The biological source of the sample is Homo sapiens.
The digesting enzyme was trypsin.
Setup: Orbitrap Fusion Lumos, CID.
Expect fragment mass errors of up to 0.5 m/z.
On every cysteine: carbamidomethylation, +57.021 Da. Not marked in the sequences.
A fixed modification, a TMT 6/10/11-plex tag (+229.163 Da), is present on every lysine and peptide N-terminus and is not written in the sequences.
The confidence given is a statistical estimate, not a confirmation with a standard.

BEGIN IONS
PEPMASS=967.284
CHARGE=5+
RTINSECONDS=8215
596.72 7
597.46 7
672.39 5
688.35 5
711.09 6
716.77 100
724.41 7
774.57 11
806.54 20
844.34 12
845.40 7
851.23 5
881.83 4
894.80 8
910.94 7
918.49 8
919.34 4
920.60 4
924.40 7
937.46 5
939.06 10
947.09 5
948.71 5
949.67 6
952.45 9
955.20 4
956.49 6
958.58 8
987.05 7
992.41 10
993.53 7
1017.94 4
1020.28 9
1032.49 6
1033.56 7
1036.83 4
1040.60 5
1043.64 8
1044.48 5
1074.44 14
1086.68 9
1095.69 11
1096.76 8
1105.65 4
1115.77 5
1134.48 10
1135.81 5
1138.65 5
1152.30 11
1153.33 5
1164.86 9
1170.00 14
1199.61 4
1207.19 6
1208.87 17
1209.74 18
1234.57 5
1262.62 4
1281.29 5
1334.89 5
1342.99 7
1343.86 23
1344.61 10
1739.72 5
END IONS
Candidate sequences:
1) SNTGGQAFPQCVFDHWQILPGDPFDNSSRPSQVVAETRK with an M+1 precursor 0.15
2) SNTGGQAFPQCVFDHWQILPGDPFDN[Deamidated]SSRPSQVVAETRK 0.15
Peak labels, assuming the first: {"y17 3+": 716.77, "b6": 774.57, "y20 3+": 806.54, "y14 2+": 894.80, "y15 2+": 952.45, "b8": 992.41, "b8 iso1": 993.53, "y17 2+": 1074.44, "b17-H2O 2+": 1086.68, "b17 2+": 1095.69, "b18 2+ or y28 3+": 1152.30, "y20 2+ or b19 2+": 1208.87, "y10": 1343.86}